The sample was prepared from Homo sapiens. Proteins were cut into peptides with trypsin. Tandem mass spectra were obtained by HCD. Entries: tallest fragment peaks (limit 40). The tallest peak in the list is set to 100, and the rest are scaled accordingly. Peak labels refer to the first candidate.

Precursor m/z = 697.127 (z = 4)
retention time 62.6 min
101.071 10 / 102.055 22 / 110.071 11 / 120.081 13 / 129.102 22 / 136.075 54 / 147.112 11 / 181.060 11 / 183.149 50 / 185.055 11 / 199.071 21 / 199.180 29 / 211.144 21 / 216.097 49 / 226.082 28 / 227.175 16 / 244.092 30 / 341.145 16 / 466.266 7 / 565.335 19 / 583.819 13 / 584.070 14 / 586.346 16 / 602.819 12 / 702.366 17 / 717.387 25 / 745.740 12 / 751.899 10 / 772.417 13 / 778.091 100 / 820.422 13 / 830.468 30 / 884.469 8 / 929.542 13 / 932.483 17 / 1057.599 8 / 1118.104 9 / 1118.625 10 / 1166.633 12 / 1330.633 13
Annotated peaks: 101.07 imm. Q; 102.06 imm. E; 129.10 y(1)-H2O+; 147.11 y(1)+; 183.15 int(PI-CO); 211.14 int(PI); 216.10 a(2)+; 226.08 b(2)-H2O+; 244.09 b(2)+; 341.15 b(3)+; 466.27 int(PPSAL); 565.34 int(PPSALV); 586.35 y(4)+; 717.39 y(5)+; 745.74 y(20)+++; 778.09 y(21)+++; 820.42 y(14)++; 830.47 y(6)+; 884.47 y(15)++; 929.54 y(7)+; 1057.60 y(8)+; 1118.10 y(20)++; 1166.63 y(21)++
Matches:
#1 NEPIPPSALVKPNANDAQVLMWRPK - very strong, 99%
Elemental formula: C125H201N35O35S
Monoisotopic mass: 2784.4745 Da
Protein's organism: Homo sapiens
Neutral mass: 2784.479 Da
Order not shown by the fragments: N1-E2, P6-V10, P12-A17, W22-P24